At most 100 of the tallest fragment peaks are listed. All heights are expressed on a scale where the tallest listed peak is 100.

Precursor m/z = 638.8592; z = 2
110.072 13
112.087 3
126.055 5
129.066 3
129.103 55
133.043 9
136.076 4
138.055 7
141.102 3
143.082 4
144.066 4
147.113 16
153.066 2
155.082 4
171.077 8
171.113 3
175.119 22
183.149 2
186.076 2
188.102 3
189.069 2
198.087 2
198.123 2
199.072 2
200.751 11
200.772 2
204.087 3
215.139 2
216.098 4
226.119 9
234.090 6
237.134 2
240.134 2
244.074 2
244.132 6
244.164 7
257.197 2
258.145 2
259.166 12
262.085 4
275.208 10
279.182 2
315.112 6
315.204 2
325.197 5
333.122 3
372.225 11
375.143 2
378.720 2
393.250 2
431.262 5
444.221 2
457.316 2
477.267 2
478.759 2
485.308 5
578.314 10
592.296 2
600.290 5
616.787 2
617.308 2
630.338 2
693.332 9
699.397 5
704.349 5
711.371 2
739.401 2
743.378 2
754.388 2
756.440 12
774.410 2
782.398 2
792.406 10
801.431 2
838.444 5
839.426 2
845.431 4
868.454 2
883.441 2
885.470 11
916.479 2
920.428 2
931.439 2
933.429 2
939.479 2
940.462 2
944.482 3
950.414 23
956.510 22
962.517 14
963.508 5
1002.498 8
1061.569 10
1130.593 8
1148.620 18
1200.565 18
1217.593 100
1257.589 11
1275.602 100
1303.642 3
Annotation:
* 147.11 = y1
* 275.21 = y2
* 477.27 = y4
* 578.31 = y5
* 693.33 = y6
* 792.41 = y7
* 962.52 = y9
* 1061.57 = y10
* 1148.62 = y11
* 315.20 = b3
* 372.23 = b4
* 485.31 = b5
* 699.40 = b7
* 1002.50 = b10
* 1130.59 = b11
* 129.10 = y1-H2O
* 257.20 = y2-H2O
* 774.41 = y7-H2O
* 198.12 = b2-H2O
* 457.32 = a5
* 630.34 = precursor-NH3++
Best candidate: KSVGIVDTSDKK
Conf.: 99%
Modifications: none
Chemical formula: C54H97N15O20
Theoretical neutral mass: 1275.7034 Da
Error: +0.3 ppm
Bond coverage: 10 of 11
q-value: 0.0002
Source protein: Large ribosomal subunit protein eL28 (552774, A0A7M7ILV3)

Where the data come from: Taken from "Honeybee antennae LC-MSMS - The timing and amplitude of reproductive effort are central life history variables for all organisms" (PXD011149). Species sampled: Apis mellifera. The digestion used trypsin. Instrument = Q Exactive.